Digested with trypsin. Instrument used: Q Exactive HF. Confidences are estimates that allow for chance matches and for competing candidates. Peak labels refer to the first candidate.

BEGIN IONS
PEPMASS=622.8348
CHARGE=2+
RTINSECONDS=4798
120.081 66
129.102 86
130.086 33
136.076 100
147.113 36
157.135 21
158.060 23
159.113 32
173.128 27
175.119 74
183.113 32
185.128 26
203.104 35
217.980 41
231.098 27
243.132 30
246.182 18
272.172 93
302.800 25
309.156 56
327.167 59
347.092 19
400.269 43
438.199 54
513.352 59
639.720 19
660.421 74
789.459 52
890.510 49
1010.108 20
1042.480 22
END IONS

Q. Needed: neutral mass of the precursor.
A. The neutral mass is 1243.655 Da, from (m/z − 1.00728) × 2.

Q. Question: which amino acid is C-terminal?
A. Arginine [R].

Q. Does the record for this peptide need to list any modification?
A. Reportable modification: yes; cyclisation to pyroglutamate on the N-terminus.

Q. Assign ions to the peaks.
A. y_1 (175.119), y_2 (272.172), y_3 (400.269), y_4 (513.352), y_5 (660.421), y_6 (789.459), y_7 (890.510), b_5-H2O (438.199), TE-CO internal (203.104), TE internal (231.098), imm. F (120.081)

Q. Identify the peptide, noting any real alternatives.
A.
1. [-17.0265]-QGSVTEFLKPR [confident]

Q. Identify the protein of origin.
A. DNA-directed RNA polymerase subunit alpha (rpoA, B4F1K9, Proteus mirabilis), residues 2 to 12.

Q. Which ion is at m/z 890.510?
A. m/z 890.510, ion y_7, the last 7 residues (TEFLKPR), charge 1+.

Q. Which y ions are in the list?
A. y1, y2, y3, y4, y5, y6 and y7.

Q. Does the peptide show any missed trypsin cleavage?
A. No missed cleavages.